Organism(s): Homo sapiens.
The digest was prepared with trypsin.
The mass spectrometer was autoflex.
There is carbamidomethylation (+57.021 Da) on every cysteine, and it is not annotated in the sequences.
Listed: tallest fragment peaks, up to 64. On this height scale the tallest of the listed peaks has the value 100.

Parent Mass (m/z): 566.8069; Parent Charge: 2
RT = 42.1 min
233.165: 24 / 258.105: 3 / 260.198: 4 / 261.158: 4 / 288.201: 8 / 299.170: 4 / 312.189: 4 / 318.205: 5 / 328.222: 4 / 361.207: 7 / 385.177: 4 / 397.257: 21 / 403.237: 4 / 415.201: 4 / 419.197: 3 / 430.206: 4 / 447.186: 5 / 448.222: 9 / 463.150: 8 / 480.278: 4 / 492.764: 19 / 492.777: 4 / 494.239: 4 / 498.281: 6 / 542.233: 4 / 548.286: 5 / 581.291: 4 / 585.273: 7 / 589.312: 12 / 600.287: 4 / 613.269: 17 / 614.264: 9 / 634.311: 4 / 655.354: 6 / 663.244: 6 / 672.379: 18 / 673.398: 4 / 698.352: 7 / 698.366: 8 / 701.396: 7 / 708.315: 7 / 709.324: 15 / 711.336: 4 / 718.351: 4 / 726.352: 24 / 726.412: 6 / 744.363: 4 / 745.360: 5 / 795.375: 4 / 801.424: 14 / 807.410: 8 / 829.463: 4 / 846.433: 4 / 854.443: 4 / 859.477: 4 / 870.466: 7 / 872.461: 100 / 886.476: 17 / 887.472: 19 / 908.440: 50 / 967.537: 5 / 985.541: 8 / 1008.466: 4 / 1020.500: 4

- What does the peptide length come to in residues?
  9 residues long.

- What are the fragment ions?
  260.198  y2 +LK
397.257  y3 +H
672.379  y5 +QF
801.424  y6 +E
872.461  y7 +A
985.541  y8 +L
261.158  b2 +FL
655.354  y5-NH3
854.443  y7-H2O
967.537  y8-H2O
718.351  b6-H2O
233.165  a2
542.233  internal-EQFH

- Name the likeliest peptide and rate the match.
  - FLAEQFHLK | 99%